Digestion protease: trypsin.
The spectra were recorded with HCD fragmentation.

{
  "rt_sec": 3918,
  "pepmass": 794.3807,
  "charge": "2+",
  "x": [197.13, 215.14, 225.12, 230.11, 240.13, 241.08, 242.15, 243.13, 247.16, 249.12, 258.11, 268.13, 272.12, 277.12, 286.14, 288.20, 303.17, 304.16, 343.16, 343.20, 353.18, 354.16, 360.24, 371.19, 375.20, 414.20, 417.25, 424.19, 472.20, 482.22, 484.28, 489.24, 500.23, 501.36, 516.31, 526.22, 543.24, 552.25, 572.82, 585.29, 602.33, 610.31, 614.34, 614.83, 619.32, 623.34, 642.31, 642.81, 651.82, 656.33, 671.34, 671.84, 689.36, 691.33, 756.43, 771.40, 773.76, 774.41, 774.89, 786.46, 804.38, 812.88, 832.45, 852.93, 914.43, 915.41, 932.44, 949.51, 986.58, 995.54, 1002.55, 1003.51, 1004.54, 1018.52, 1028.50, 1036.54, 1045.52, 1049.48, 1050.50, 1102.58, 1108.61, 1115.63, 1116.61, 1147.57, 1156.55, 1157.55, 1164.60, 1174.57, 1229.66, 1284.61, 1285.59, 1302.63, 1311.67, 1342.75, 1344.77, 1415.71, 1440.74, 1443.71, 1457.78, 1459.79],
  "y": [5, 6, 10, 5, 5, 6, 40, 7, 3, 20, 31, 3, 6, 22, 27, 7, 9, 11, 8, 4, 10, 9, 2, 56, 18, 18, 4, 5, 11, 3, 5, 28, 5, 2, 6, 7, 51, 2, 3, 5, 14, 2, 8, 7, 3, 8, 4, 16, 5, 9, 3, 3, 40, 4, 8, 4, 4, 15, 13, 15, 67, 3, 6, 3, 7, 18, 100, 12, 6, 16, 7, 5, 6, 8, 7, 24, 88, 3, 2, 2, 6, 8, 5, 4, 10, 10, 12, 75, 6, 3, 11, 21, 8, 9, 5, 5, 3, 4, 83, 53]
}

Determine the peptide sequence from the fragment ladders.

Precursor m/z = 794.3807, charge = 2+, neutral mass = 1586.747 Da.

y ions: C-terminus first, starting mass water plus a proton (19.018):
y2 304.16: +285.14 = possibly E + R, or V + W
y3 375.20: +71.04 = A
y4 489.24: +114.04 = N
y5 602.33: +113.09 = L/I
y6 689.36: +87.03 = S
y7 804.38: +115.02 = D
y8 932.44: +128.06 = Q
y9 1045.52: +113.08 = L/I
y10 1174.57: +129.05 = E
y11 1302.63: +128.06 = Q
y12 1415.71: +113.08 = L/I
Going from the last y ion to the whole peptide (MH+): 172.04 = possibly D + G

With a proton (1.007) as the starting point, the b ladder from the N-terminus reads:
b2 286.14: +285.13 = possibly E + R, or V + W
b3 414.20: +128.06 = Q
b4 543.24: +129.04 = E
b5 656.33: +113.09 = L/I
b? 1284.61: +628.28 = a gap of unknown composition
Step from the final b ion to the whole peptide (MH+ - H2O): 285.13 = possibly E + R, or V + W

From these steps alone: [172.04 Da]LQELQDSLNA[285.14 Da]. Read L as L or I.

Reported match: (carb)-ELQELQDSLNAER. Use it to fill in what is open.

172.04 Da is (carb)-E, whose residues add up to 172.048.
285.14 Da is ER, whose residues add up to 285.144.
Peptide mass: 1586.754 Da (calculated).

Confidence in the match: 99%
Fragment ions: 215.14 int(EL-CO), 225.12 int(EL-H2O), 230.11 int(QE-CO), 242.15 int(LQ), 243.13 int(EL), 258.11 int(QE), 268.13 b(2)-H2O, 286.14 b(2), 304.16 y(2), 353.18 int(LQE-H2O), 371.19 int(LQE), 375.20 y(3), 414.20 b(3), 484.28 int(LQEL), 489.24 y(4), 526.22 b(4)-NH3, 543.24 b(4), 585.29 y(5)-NH3, 602.33 y(5), 642.81 y(11)-H2O++, 651.82 y(11)++, 656.33 b(5), 689.36 y(6), 804.38 y(7), 914.43 y(8)-H2O, 915.41 y(8)-NH3, 932.44 y(8), 1028.50 y(9)-NH3, 1045.52 y(9), 1156.55 y(10)-H2O, 1157.55 y(10)-NH3, 1174.57 y(10), 1284.61 b(11), 1285.59 y(11)-NH3, 1302.63 y(11), 1415.71 y(12)